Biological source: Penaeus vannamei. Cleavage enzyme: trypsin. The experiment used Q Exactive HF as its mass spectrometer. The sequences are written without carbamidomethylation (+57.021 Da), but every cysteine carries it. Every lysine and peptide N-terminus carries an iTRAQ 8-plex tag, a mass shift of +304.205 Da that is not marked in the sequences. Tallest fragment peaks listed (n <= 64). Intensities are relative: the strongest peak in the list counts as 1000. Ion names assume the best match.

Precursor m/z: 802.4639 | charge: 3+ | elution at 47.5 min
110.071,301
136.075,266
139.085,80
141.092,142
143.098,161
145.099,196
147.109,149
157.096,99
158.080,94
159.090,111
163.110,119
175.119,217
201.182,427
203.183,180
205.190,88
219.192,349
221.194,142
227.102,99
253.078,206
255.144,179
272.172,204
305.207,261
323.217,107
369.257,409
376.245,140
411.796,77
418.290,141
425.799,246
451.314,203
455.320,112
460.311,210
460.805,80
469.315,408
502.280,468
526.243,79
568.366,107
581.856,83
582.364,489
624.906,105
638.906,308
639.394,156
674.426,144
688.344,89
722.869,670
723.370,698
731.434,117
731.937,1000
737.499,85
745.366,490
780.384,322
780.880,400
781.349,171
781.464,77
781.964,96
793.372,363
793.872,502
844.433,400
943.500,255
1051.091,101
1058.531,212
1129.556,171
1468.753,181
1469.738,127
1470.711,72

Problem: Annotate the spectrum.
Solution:
- b8 2+, 731.937
- y7, 745.366
- b5 2+, 582.364
- y4, 502.280
- b1 2+, 369.257
- b3 2+, 469.315
- y8, 844.433
- b6 2+, 638.906
- y9, 943.500
- b2 2+, 425.799
- y1, 175.119
- y10, 1058.531
- b3-H2O 2+, 460.311
- y2, 272.172
- y14, 1468.753
- y2-NH3, 255.144
- y11, 1129.556
- b7 2+, 674.426
- int(VG), 157.096
- int(PE), 227.102
- b9 2+ isotope, 781.964
- y6, 688.344
- b1, 737.499
- b3-NH3 2+, 460.805
- b9 2+, 781.464

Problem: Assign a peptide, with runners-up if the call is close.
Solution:
1) KLSPELADVVGADVMPR, 99%

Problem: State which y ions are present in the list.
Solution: y1, y2, y4, y6, y7, y8, y9, y10, y11 and y14.